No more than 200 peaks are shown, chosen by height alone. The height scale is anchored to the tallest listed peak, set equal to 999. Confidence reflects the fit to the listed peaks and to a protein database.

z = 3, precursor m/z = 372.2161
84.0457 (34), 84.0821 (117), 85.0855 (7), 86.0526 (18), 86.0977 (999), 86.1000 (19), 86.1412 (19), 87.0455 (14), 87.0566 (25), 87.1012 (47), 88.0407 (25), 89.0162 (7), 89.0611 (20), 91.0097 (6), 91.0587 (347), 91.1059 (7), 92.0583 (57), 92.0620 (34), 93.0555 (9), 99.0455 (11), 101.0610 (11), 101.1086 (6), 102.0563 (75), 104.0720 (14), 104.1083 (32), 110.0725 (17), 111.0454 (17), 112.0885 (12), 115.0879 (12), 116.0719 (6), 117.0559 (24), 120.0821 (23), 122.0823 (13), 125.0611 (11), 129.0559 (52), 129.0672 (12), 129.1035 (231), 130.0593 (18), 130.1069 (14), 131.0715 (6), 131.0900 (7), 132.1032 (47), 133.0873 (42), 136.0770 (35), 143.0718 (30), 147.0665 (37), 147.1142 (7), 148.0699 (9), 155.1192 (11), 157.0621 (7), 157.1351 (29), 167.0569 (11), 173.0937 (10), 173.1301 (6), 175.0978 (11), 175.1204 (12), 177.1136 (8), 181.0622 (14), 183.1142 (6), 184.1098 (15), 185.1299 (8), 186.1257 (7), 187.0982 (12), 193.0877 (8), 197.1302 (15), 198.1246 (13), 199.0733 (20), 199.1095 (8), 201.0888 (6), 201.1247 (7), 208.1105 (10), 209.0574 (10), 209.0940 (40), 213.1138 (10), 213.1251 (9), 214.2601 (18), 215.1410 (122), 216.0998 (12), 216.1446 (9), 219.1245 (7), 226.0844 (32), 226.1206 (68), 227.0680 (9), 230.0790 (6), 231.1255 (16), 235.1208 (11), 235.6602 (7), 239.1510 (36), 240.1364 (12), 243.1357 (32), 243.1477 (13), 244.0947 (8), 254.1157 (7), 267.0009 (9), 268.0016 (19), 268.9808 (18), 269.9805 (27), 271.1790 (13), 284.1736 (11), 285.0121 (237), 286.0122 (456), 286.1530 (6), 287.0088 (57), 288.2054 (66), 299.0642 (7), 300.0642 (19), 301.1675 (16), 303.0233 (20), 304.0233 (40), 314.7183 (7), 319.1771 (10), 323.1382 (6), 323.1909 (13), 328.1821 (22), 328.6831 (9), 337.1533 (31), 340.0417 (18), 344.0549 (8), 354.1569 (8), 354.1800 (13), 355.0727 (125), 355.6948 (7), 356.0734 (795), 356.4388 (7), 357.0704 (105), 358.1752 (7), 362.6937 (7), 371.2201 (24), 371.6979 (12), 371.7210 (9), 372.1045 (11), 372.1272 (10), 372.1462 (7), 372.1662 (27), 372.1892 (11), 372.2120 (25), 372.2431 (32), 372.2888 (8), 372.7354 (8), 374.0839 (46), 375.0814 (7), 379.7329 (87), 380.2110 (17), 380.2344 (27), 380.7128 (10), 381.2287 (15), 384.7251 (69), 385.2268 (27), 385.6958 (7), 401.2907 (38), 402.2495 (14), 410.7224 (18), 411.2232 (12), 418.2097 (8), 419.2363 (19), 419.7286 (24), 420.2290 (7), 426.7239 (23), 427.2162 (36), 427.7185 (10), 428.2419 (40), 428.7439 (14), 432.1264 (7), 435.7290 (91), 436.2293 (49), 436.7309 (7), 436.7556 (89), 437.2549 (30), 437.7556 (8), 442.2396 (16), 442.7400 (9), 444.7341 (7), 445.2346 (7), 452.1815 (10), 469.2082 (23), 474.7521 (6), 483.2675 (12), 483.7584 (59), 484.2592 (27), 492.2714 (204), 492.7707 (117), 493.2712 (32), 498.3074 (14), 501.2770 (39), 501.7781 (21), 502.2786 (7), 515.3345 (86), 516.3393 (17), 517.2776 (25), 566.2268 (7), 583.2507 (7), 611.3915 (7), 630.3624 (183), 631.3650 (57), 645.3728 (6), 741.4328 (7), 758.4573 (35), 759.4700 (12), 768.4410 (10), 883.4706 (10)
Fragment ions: 86.10 L/I immonium, 492.27 b8^2, 630.36 y5, 215.14 a2, 492.77 b8^2 13C, 84.08 K-NH3 immonium, 436.76 y7^2, 379.73 y6^2, 515.33 y4, 102.06 E immonium, 288.21 y2, 483.76 b8-NH3^2, 631.37 y5 13C, 132.10 y1, 428.24 y7-NH3^2, 501.28 y8^2, 401.29 y3, 758.46 y6, 84.05 E-H2O immonium, 243.14 b2, 493.27 b8^2 13C2, 437.25 y7^2 13C, 484.26 b8-NH3^2 13C, 380.23 y6^2 13C, 88.04 D immonium, 372.21 p^3, 87.06 N immonium, 501.78 y8^2 13C, 516.34 y4 13C, 498.31 y4-NH3, 428.74 y7-NH3^2 13C, 354.18 ENK-H2O internal, 271.18 y2-NH3, 483.27 b8-H2O^2, 112.09 R-NH3 immonium, 759.47 y6 13C, 372.19 ENK internal, 216.14 a2 13C, 437.76 y7^2 13C2, 358.18 NKD internal, 85.09 K-NH3 immonium 13C, 502.28 y8^2 13C2, 741.43 y6-NH3, 101.11 K immonium
Best match: LENKDNIRL
Est. probability: 99%
Modified residues: none | Molecular formula: C47H83N15O16 | Error: +11.0 ppm | Share of listed intensity explained: 38% | Bond coverage: 8 of 8 | Protein: Ubiquitin-like-conjugating enzyme ATG3 (ATG3, Q9NT62) | Protein's organism: Homo sapiens | Order not fixed by the main ion series: none

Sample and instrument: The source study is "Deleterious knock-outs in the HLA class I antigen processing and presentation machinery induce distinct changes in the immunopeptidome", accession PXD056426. Species: Homo sapiens. Recorded for this sample: strain: HAP1; material: cultured cells; extract: HLA class I immunopeptides (W6/32 immunoprecipitation). There was no protease digestion in this experiment. How were the spectra acquired? On Q Exactive HF, using HCD.